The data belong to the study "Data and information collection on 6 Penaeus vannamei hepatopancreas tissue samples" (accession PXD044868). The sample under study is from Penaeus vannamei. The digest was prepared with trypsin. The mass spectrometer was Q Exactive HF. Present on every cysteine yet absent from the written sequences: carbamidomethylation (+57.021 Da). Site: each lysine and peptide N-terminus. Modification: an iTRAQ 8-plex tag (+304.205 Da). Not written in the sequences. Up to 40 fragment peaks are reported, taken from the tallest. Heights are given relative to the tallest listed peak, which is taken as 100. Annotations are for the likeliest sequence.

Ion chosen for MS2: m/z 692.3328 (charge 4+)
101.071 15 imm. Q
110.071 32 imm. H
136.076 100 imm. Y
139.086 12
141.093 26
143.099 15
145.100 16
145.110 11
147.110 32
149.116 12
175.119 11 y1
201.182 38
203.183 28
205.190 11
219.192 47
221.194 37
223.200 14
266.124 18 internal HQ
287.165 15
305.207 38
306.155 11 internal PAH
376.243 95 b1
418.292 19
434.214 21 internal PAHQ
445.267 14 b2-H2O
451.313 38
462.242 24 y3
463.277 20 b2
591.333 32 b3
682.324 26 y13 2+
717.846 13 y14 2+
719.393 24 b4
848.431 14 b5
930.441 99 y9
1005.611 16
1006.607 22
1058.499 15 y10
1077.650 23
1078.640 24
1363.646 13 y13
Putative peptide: ASQQETGYYAPAHQPGAAGDWTR (very high)
Theoretical neutral mass: 2765.3101 Da | Mass error: -2.9 ppm | Share of listed intensity explained: 55% | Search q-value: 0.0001 | Measured neutral mass: 2765.302 Da